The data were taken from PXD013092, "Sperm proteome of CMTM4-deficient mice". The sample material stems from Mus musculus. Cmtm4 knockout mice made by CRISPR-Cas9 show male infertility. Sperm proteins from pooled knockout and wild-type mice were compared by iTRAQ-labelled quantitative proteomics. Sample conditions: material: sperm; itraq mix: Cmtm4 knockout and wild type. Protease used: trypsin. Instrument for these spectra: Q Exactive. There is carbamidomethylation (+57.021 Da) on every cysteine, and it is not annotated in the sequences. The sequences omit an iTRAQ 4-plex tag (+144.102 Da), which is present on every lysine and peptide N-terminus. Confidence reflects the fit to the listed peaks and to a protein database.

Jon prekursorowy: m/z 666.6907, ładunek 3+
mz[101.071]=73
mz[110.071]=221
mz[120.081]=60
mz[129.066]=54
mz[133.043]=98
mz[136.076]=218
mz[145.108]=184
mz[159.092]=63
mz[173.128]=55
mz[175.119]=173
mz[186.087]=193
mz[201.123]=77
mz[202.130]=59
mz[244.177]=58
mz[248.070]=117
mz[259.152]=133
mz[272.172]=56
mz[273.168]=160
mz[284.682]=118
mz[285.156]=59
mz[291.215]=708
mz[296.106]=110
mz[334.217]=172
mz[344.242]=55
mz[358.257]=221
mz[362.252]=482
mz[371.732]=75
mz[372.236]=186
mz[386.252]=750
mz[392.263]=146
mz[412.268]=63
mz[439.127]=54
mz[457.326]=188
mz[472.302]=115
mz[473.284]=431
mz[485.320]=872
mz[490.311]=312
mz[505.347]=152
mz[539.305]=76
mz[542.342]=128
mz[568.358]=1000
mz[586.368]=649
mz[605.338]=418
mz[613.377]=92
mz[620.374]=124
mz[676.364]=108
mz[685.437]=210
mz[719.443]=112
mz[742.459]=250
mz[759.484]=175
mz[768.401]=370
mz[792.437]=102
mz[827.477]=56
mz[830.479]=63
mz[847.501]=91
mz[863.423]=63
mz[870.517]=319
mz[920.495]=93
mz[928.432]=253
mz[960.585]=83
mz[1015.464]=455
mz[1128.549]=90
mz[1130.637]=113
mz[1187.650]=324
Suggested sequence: GALVTVGQLSCYDQAK (99%)
Formula: C81[13C]6H144N22[15N]2O27S | Mass error: +0.4 ppm | Share of listed intensity explained: 72% | Bonds covered: 15 of 15 | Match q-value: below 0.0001 | Protein: Mitochondrial dicarboxylate carrier (Slc25a10, Q9QZD8) | Stretches of unproven order: none
Assigned peaks: {"101.07": "Q immonium", "133.04": "C(cam) immonium", "136.08": "Y immonium", "145.11": "cleaved tag", "173.13": "int VT-CO", "186.09": "int GQ", "201.12": "int VT", "202.13": "b1", "248.07": "int SC", "273.17": "b2", "285.16": "int VGQ", "291.22": "y1", "344.24": "y2-H2O", "358.26": "a3", "362.25": "y2", "386.25": "b3", "439.13": "int CYD", "457.33": "a4", "472.30": "y3-H2O", "473.28": "y3-NH3", "485.32": "b4", "490.31": "y3", "568.36": "b5-H2O", "586.37": "b5", "605.34": "y4", "685.44": "b6", "742.46": "b7", "768.40": "y5", "870.52": "b8", "928.43": "y6", "1015.46": "y7", "1128.55": "y8"}